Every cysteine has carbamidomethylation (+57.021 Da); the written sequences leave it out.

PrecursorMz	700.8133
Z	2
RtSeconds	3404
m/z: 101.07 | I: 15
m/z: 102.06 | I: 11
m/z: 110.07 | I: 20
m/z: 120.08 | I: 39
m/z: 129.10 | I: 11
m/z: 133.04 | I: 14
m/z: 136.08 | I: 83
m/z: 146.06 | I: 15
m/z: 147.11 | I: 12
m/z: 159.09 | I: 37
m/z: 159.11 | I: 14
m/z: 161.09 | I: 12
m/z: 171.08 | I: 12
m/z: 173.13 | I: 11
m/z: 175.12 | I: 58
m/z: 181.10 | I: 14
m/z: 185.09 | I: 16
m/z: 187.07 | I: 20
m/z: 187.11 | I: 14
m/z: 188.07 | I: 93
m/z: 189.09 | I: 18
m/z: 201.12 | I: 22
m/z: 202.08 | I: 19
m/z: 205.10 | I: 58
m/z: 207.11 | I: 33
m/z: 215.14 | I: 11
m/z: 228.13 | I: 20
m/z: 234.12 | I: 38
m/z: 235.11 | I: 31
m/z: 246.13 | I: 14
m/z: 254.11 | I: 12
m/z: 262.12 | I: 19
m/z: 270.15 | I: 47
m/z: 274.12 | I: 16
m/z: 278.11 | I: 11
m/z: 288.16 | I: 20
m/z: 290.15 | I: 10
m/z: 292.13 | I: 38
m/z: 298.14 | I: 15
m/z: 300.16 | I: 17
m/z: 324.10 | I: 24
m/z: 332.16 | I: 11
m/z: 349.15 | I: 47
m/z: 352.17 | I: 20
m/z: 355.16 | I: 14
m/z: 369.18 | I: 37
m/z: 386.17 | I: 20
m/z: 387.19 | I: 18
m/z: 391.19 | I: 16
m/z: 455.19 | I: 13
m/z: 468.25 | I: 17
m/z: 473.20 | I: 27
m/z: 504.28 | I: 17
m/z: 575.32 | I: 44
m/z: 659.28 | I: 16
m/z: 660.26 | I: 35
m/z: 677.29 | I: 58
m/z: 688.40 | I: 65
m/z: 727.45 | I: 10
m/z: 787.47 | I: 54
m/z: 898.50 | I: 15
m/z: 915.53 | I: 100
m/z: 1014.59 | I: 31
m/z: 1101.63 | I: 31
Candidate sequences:
1) TSVYCLPSSNSW - good
Modifications: only the fixed ones | Formula: C61H89N15O21S | Theoretical neutral mass: 1399.6078 Da | Precursor mass error: +3.0 ppm | Intensity explained: 30% | Backbone bonds with an ion: 5 of 11 | Precursor neutral mass: 1399.612 Da | Cleavage: one end was not made by the enzyme | Residues whose order the peaks leave open: T1-S2, Y4-L6, P7-N10
Fragment ions:
| m/z | ion |
|---|---|
| 205.10 | y1 |
| 292.13 | y2 |
| 677.29 | y6 |
| 189.09 | b2 |
| 288.16 | b3 |
| 274.12 | y2-H2O |
| 659.28 | y6-H2O |
| 660.26 | y6-NH3 |
| 171.08 | b2-H2O |
| 270.15 | b3-H2O |
| 161.09 | a2 |
| 386.17 | int. PSSN |
| 473.20 | int. PSSNS |
| 133.04 | immonium C(cam) |
| 136.08 | immonium Y |
| 159.09 | immonium W |

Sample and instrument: The protein sample was treated with trypsin for digestion. Spectra were acquired by HCD fragmentation.